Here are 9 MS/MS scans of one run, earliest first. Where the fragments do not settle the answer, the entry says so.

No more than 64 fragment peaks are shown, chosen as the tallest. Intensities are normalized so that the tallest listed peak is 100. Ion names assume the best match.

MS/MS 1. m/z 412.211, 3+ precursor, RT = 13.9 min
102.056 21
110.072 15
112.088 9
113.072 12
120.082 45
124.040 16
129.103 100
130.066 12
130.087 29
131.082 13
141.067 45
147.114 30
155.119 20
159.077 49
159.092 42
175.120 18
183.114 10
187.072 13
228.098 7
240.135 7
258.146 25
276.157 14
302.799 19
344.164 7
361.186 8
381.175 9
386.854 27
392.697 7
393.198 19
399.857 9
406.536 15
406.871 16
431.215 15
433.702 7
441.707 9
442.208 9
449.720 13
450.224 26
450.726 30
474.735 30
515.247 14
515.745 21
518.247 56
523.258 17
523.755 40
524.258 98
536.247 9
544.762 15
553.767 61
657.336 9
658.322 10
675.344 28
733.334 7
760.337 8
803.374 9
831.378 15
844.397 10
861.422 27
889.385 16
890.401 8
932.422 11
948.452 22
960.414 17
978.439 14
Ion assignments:
  147.114 y(1)
  276.157 y(2)
  675.344 y(5)
  861.422 y(6)
  431.215 y(6)(2+)
  948.452 y(7)
  474.735 y(7)(2+)
  518.247 y(8)(2+)
  553.767 y(9)(2+)
  544.762 b(9)(2+)
  129.103 y(1)-H2O
  130.087 y(1)-NH3
  258.146 y(2)-H2O
  657.336 y(5)-H2O
  658.322 y(5)-NH3
  844.397 y(6)-NH3
  183.114 b(2)-NH3
  536.247 b(9)-NH3(2+)
  406.536 prec-NH3(3+)
  102.056 imm(E)
  112.088 imm(R-NH3)
  159.092 imm(W)
  406.871 prec-NH3(3+) 13C
Peptide: KASSWNREEK (99%)

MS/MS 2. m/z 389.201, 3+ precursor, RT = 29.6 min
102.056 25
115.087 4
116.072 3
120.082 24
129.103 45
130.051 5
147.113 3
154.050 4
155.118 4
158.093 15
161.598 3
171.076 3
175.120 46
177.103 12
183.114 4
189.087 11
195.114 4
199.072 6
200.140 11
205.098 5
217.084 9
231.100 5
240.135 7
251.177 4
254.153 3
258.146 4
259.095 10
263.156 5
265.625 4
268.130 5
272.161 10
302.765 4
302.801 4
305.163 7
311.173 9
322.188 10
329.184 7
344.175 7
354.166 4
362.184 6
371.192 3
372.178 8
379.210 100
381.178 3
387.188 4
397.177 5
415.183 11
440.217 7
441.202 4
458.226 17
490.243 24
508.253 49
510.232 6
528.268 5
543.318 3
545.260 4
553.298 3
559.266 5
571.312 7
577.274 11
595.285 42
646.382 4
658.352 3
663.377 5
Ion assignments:
  175.120 y(1)
  322.188 y(2)
  161.598 y(2)(2+)
  379.210 y(3)
  508.253 y(4)
  595.285 y(5)
  200.140 b(2)
  329.184 b(3)
  458.226 b(4)
  571.312 b(5)
  158.093 y(1)-NH3
  305.163 y(2)-NH3
  362.184 y(3)-NH3
  490.243 y(4)-H2O
  577.274 y(5)-H2O
  183.114 b(2)-NH3
  311.173 b(3)-H2O
  440.217 b(4)-H2O
  441.202 b(4)-NH3
  553.298 b(5)-H2O
  543.318 a(5)
  177.103 int(GF-CO)
  189.087 int(SE-CO)
  199.072 int(SE-H2O)
  205.098 int(GF)
  217.084 int(SE)
  231.100 int(EE-CO)
  240.135 int(KE-H2O)
  258.146 int(KE)
  259.095 int(EE)
  354.166 int(EEL-H2O)
  372.178 int(EEL)
  387.188 int(KEE)
  102.056 imm(E)
  120.082 imm(F)
Peptide: AKEELSEGFR (98%)

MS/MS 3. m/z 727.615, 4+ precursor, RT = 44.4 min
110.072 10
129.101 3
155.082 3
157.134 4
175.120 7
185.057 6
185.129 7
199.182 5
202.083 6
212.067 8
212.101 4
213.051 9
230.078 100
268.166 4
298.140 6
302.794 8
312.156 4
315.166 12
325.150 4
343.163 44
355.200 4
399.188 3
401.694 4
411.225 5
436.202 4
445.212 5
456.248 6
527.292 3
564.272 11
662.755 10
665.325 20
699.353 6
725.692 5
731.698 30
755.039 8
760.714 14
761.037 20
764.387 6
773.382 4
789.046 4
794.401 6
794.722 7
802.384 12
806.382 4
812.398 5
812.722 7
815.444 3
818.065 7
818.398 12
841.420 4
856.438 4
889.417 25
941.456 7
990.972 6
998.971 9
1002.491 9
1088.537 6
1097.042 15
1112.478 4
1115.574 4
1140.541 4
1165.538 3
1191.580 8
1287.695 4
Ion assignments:
  175.120 y(1)
  564.272 y(5)
  665.325 y(6)
  802.384 y(7)
  401.694 y(7)(2+)
  889.417 y(8)
  445.212 y(8)(2+)
  1002.491 y(9)
  1115.574 y(10)
  941.456 y(17)(2+)
  998.971 y(18)(2+)
  699.353 y(19)(3+)
  1097.042 y(20)(2+)
  731.698 y(20)(3+)
  1140.541 y(21)(2+)
  760.714 y(21)(3+)
  794.401 y(22)(3+)
  818.065 y(23)(3+)
  230.078 b(2)
  343.163 b(3)
  456.248 b(4)
  527.292 b(5)
  436.202 y(8)-H2O(2+)
  1088.537 y(20)-NH3(2+)
  212.067 b(2)-H2O
  213.051 b(2)-NH3
  325.150 b(3)-H2O
  202.083 a(2)
  315.166 a(3)
  157.134 int(IA-CO)
  185.129 int(IA)
  312.156 int(PVD)
  399.188 int(SPVD)
  110.072 imm(H)
  818.398 y(23)(3+) 13C
Peptide: DNIIATSPVDSNHQQATLLSHTSSSQR (99%)

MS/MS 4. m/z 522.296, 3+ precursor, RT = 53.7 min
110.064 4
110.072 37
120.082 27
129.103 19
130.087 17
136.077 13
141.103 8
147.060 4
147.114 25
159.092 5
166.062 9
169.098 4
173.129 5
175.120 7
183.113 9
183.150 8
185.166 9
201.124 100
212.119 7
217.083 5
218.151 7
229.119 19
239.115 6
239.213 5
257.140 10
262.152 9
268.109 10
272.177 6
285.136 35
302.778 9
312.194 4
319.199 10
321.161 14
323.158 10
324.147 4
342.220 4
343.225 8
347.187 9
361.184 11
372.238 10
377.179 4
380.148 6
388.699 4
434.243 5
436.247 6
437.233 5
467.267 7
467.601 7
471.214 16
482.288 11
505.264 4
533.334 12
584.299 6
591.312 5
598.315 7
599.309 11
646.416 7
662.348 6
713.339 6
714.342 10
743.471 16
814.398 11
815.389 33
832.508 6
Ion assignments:
  147.114 y(1)
  218.151 y(2)
  319.199 y(3)
  533.334 y(5)
  646.416 y(6)
  743.471 y(7)
  372.238 y(7)(2+)
  285.136 b(2)
  471.214 b(3)
  584.299 b(4)
  361.184 b(5)(2+)
  129.103 y(1)-H2O
  130.087 y(1)-NH3
  201.124 y(2)-NH3
  482.288 y(9)-H2O(2+)
  257.140 a(2)
  239.115 int(HT)
  312.194 int(TPL)
  324.147 int(HW)
  437.233 int(HWI)
  110.072 imm(H)
  120.082 imm(F)
  159.092 imm(W)
Peptide: FHWIHTPLTLTAK (99%)

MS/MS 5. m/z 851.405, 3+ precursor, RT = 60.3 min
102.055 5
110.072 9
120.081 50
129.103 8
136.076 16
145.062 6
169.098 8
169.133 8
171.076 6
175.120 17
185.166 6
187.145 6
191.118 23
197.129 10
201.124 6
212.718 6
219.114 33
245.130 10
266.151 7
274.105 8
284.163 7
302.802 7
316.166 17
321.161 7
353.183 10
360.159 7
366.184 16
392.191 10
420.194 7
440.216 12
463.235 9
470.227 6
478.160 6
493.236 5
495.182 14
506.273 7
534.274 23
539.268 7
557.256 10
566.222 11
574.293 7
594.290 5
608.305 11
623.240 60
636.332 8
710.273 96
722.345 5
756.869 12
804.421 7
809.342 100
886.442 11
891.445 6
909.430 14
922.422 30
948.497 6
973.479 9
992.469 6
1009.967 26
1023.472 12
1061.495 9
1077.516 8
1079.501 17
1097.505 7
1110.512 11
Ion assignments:
  175.120 y(1)
  495.182 y(3)
  566.222 y(4)
  623.240 y(5)
  710.273 y(6)
  809.342 y(7)
  922.422 y(8)
  1023.472 y(9)
  1110.512 y(10)
  1009.967 y(20)(2+)
  219.114 b(2)
  366.184 b(3)
  463.235 b(4)
  534.274 b(5)
  886.442 b(9)
  973.479 b(10)
  478.160 y(3)-NH3
  191.118 a(2)
  145.062 int(SG)
  169.098 int(PA)
  169.133 int(PV-CO)
  197.129 int(PV)
  245.130 int(FP)
  266.151 int(PAP)
  274.105 int(SGE)
  284.163 int(SPV)
  316.166 int(FPA)
  353.183 int(APPS)
  440.216 int(PPSAS)
  470.227 int(PVSGE)
  557.256 int(PVSGES)
  102.055 imm(E)
  120.081 imm(F)
Peptide: AFFPAPPSASPVSGESTIVSGAC[+57.0215]C[+57.0215]R (99%)

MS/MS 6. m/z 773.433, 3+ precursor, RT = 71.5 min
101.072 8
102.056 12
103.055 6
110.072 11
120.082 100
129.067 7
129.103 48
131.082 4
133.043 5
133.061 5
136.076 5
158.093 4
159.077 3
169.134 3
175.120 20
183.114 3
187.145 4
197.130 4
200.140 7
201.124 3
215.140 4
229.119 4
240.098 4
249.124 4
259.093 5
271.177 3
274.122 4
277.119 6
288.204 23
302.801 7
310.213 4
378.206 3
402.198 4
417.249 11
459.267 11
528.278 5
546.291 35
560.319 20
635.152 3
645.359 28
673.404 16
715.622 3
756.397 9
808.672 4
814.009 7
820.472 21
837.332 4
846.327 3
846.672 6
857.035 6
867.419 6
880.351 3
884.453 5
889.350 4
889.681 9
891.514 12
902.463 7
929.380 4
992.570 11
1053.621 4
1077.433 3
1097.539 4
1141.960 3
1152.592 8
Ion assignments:
  175.120 y(1)
  459.267 y(4)
  560.319 y(5)
  673.404 y(6)
  820.472 y(7)
  891.514 y(8)
  992.570 y(9)
  1152.592 y(10)
  1053.621 b(10)
  158.093 y(1)-NH3
  197.130 b(4)-NH3(2+)
  310.213 int(PVL)
  120.082 imm(F)
  133.043 imm(C(cam))
Peptide: LAKPVLC[+57.0215]LGTLC[+57.0215]TAFLTGLNR (90%)

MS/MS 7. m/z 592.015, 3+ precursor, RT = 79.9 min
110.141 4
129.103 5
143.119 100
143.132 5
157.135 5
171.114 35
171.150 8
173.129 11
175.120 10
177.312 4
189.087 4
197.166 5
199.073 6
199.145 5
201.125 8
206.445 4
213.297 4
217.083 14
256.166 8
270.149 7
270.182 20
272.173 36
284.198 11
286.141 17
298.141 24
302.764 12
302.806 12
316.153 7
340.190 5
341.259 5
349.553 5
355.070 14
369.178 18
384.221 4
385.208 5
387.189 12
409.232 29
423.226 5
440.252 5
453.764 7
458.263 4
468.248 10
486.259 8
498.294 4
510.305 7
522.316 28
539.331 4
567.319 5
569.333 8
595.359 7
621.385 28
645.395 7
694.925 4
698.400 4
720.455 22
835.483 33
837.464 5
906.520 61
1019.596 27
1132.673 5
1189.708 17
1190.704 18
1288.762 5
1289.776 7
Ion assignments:
  175.120 y(1)
  272.173 y(2)
  409.232 y(3)
  522.316 y(4)
  621.385 y(5)
  720.455 y(6)
  835.483 y(7)
  906.520 y(8)
  453.764 y(8)(2+)
  1019.596 y(9)
  510.305 y(9)(2+)
  1189.708 y(11)
  595.359 y(11)(2+)
  171.114 b(2)
  286.141 b(3)
  387.189 b(4)
  486.259 b(5)
  369.178 b(4)-H2O
  468.248 b(5)-H2O
  567.319 b(6)-H2O
  143.119 a(2)
  458.263 a(5)
  171.150 int(VV-CO)
  173.129 int(TV-CO)
  189.087 int(DT-CO)
  199.073 int(DT-H2O)
  199.145 int(VV)
  201.125 int(TV)
  217.083 int(DT)
  256.166 int(VVG)
  270.182 int(VGL)
  284.198 int(GLL)
  298.141 int(DTV-H2O)
  316.153 int(DTV)
  385.208 int(ADVV)
  1190.704 y(11) 13C
Peptide: GLDTVVGLLADVVLHPR (99%)

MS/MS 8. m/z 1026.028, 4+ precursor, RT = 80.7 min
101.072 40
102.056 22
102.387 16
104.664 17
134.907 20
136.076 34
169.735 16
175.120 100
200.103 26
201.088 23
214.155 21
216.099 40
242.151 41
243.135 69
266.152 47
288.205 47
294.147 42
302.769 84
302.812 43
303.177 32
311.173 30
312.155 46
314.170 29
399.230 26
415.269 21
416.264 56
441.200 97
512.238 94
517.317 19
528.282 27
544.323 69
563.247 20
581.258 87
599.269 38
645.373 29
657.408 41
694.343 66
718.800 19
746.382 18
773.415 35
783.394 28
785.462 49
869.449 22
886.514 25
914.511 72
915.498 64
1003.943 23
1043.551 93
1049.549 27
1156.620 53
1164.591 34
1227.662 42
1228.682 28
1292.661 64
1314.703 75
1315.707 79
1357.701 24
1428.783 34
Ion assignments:
  175.120 y(1)
  288.205 y(2)
  416.264 y(3)
  544.323 y(4)
  657.408 y(5)
  785.462 y(6)
  914.511 y(7)
  1043.551 y(8)
  1227.662 y(10)
  1314.703 y(11)
  312.155 b(3)
  441.200 b(4)
  512.238 b(5)
  599.269 b(6)
  783.394 b(8)
  294.147 b(3)-H2O
  581.258 b(6)-H2O
  694.343 b(7)-H2O
  200.103 int(QA)
  201.088 int(EA)
  214.155 int(QL-CO)
  216.099 int(SQ)
  242.151 int(QL)
  243.135 int(LE)
  314.170 int(LEA)
  101.072 imm(Q)
  102.056 imm(E)
  136.076 imm(Y)
  1315.707 y(11) 13C
Peptide: [-17.0265]-QSLEASLAETEGRYC[+57.0215]VQLSQIQAQISALEEQLQQIR (90%)

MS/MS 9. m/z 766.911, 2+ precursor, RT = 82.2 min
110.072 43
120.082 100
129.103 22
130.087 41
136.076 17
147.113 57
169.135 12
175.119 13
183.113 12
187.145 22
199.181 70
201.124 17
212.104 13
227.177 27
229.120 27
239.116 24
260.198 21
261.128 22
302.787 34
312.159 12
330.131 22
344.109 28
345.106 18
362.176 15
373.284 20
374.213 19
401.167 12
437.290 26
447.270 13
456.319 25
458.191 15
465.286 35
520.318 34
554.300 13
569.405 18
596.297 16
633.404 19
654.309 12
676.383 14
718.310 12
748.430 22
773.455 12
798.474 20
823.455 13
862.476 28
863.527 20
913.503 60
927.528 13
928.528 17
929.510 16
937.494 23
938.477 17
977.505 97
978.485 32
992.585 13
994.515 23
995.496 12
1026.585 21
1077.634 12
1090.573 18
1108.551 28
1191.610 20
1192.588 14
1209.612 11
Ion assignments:
  147.113 y(1)
  554.300 y(4)
  927.528 y(7)
  229.120 b(2)
  129.103 y(1)-H2O
  130.087 y(1)-NH3
  992.585 y(8)-CH4SO
  1108.551 b(9)-H2O
  201.124 a(2)
  120.082 imm(F)
Peptide: LDFTEFLLM[+15.9949]IFK (80%) or LDFTEFILM[+15.9949]IFK (10%)
Probable second peptide in the scan: IITHPNFNGNTLDNDIM[+15.9949]LIK [z=3] - b(2) 227.177, y(2) 260.198, y(4) 520.318, y(5) 633.404, y(6) 748.430, y(7) 862.476, b(8) 937.494, b(9) 994.515

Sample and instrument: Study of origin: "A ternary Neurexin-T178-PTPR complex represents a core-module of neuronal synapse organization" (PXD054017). Species listed for the study: Mus musculus and Rattus norvegicus. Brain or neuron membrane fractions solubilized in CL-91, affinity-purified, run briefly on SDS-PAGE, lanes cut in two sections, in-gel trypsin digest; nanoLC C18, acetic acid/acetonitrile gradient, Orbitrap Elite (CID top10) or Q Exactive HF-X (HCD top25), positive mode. The digesting enzyme was trypsin. The fragmentation method was HCD.